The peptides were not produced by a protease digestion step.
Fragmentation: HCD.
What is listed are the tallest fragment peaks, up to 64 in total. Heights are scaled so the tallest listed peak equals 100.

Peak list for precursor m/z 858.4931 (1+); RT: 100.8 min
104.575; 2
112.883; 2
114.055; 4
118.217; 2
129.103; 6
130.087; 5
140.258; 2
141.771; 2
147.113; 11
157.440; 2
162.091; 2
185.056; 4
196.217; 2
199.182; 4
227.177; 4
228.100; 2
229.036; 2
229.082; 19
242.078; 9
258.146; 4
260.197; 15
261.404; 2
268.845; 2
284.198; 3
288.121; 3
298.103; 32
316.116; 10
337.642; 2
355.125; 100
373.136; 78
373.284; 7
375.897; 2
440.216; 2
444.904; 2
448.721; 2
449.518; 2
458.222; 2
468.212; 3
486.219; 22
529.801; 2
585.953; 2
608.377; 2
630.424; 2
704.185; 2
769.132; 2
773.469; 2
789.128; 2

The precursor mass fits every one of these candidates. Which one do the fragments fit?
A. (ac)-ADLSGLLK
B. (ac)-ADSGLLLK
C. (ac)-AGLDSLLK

Pick B, (ac)-ADSGLLLK. b and y ions that find a matching peak: 7 for A, 9 for B and 5 for C.

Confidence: 99%
Assigned peaks:
m/z 114.055: b_1+
m/z 129.103: y_1-H2O+
m/z 147.113: y_1+
m/z 199.182: internal LL-CO
m/z 227.177: internal LL
m/z 229.082: b_2+
m/z 258.146: internal SGL
m/z 260.197: y_2+
m/z 284.198: internal GLL
m/z 288.121: a_3+
m/z 316.116: b_3+
m/z 355.125: b_4-H2O+
m/z 373.136: b_4+
m/z 373.284: y_3+
m/z 458.222: a_5+
m/z 468.212: b_5-H2O+
m/z 486.219: b_5+
m/z 630.424: y_6+